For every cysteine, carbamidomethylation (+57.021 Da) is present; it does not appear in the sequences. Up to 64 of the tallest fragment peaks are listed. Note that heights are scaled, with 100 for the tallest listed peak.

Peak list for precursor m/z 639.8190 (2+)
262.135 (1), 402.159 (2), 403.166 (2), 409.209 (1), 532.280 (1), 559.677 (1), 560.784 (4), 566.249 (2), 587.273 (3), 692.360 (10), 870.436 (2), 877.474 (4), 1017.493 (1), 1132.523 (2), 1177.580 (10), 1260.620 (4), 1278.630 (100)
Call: TGGGEGKPSVFDK
Confidence: 99%
Mods: none; Chemical formula: C55H87N15O20; Calculated mass: 1277.6252 Da; Precursor error: -1.4 ppm; Explained intensity: 94%; Backbone bonds with an ion: 8 of 12; Protein: Pentapeptide repeat protein (CCNA_02343, A0A0H3C8U2); Organism: Caulobacter vibrioides; Neutral mass: 1277.623 Da; Specificity: one end was not made by the enzyme
Annotation: 1278.630 -> precursor; 1177.580 -> y_12; 692.360 -> y_6; 877.474 -> y_8; 560.784 -> y_11++; 587.273 -> b_7; 402.159 -> b_5; 1132.523 -> b_12; 870.436 -> b_10; 1017.493 -> b_11; 262.135 -> y_2; 409.209 -> y_3; 532.280 -> y_10++

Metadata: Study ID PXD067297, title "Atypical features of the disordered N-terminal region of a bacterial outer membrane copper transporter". This sample is of Caulobacter vibrioides NA1000 origin. Protease for the digest: trypsin. Data were collected on timsTOF Pro.